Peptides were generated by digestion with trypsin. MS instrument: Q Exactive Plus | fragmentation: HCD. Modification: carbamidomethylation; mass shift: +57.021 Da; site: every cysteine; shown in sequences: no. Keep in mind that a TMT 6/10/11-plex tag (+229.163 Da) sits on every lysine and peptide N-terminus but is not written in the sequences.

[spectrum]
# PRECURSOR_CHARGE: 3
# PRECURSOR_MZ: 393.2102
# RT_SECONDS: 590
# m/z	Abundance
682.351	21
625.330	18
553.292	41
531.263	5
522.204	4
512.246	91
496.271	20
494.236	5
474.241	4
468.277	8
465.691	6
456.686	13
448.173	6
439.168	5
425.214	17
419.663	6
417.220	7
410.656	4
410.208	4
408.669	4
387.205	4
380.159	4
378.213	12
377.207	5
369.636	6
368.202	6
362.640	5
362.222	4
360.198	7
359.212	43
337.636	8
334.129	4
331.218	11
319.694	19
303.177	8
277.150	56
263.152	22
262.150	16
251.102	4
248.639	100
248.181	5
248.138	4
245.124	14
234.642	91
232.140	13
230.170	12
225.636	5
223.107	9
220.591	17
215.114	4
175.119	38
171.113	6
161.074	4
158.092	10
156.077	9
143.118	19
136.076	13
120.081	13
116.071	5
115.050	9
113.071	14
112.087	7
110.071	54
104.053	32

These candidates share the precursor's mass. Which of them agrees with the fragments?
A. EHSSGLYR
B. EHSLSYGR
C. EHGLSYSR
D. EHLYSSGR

It is C, EHGLSYSR.

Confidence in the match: 0.99
Annotation: [(248.639, "b2++"), (512.246, "y4"), (277.150, "b3++"), (110.071, "Imm-H"), (359.212, "b1"), (553.292, "b3"), (175.119, "y1"), (682.351, "y6"), (496.271, "b2"), (143.118, "int. GL-CO"), (625.330, "y5"), (425.214, "y3"), (262.150, "y2"), (245.124, "y2-NH3"), (136.076, "Imm-Y"), (230.170, "whole tag"), (331.218, "a1"), (158.092, "y1-NH3"), (223.107, "int. SY-CO"), (468.277, "a2"), (112.087, "Imm-R-NH3"), (171.113, "int. GL"), (368.202, "b5-H2O++"), (494.236, "y4-H2O"), (377.207, "b5++"), (410.208, "y7++"), (387.205, "precursor-H2O+++"), (251.102, "int. SY")]